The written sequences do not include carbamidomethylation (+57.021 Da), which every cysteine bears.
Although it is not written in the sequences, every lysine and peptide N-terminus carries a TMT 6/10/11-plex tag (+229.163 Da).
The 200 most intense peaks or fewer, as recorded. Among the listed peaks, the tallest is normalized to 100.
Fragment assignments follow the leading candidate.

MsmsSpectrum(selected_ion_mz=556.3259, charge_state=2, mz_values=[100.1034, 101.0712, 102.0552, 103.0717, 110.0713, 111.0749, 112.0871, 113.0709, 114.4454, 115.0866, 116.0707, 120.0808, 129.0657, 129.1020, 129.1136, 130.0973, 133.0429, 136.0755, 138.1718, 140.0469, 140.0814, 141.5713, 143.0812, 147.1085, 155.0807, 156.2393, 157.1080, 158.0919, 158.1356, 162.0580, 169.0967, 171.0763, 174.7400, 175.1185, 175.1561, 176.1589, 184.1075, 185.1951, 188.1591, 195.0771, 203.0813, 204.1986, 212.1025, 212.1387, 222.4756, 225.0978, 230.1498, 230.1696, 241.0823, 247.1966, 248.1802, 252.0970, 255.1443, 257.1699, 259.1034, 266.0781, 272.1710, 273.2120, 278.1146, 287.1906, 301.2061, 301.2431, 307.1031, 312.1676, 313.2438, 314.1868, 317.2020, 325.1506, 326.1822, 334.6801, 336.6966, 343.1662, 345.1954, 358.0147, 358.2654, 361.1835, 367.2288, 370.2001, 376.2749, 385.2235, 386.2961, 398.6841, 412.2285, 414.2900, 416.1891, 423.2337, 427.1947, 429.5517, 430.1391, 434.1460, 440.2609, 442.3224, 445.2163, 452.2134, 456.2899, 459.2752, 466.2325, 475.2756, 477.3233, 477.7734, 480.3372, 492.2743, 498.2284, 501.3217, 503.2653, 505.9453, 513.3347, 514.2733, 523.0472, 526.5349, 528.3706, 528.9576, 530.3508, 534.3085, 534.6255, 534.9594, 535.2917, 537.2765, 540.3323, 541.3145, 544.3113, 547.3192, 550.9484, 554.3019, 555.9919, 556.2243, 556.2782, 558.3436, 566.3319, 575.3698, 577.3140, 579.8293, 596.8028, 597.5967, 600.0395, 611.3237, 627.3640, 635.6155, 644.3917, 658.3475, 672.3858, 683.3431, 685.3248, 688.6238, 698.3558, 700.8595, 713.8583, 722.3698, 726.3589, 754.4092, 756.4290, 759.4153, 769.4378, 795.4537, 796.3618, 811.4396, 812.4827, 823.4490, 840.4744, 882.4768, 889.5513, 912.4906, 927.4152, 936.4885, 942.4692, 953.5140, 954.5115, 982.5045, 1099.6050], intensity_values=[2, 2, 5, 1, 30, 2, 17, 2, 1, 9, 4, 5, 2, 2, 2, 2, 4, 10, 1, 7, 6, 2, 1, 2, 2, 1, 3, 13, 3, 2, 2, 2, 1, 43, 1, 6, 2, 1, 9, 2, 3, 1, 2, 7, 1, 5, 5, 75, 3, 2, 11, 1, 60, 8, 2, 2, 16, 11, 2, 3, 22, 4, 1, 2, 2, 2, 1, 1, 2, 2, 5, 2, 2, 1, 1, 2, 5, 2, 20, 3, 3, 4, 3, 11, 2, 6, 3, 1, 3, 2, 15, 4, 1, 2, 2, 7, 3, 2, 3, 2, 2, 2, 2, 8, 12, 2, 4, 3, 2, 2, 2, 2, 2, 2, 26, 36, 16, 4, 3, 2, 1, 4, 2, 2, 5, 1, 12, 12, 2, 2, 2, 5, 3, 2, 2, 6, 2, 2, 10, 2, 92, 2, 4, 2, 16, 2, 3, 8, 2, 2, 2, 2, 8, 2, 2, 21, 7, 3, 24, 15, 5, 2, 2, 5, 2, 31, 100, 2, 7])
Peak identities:
- 175.1185: y1
- 272.1710: y2
- 440.2609: y4
- 554.3019: y5
- 611.3237: y6
- 698.3558: y7
- 811.4396: y8
- 301.2061: b1
- 414.2900: b2
- 501.3217: b3
- 558.3436: b4
- 672.3858: b5
- 769.4378: b6
- 840.4744: b7
- 157.1080: y1-H2O
- 158.0919: y1-NH3
- 255.1443: y2-NH3
- 326.1822: y3-NH3
- 423.2337: y4-NH3
- 537.2765: y5-NH3
- 540.3323: b4-H2O
- 823.4490: b7-NH3
- 273.2120: a1
- 386.2961: a2
- 530.3508: a4
- 644.3917: a5
- 812.4827: a7
- 547.3192: precursor-H2O^2
- 259.1034: int. SGN
- 112.0871: R-NH3 immonium
- 129.1136: R immonium
- 230.1696: tag ion
What it could be: {"ALSGNPAPR": "very high"}
Monoisotopic mass: 1110.6348 Da; Matched intensity: 44%; Bonds covered: 8 of 8; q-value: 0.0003; Protein match: Ig-like domain-containing protein (NEMVEDRAFT_v1g199615, A7RN90); Protein positions: 1170-1178; Precursor neutral mass: 1110.637 Da; Order not shown by the fragments: none

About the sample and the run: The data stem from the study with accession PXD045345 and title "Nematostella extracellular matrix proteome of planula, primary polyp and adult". Sampled organism(s): Nematostella vectensis. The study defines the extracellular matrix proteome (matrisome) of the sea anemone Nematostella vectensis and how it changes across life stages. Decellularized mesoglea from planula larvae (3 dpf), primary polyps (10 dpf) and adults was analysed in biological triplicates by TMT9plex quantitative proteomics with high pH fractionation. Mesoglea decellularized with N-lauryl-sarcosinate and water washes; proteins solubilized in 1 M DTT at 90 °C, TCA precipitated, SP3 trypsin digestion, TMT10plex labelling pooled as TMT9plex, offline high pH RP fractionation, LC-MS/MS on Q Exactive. Digestion: trypsin. Spectra from Q Exactive.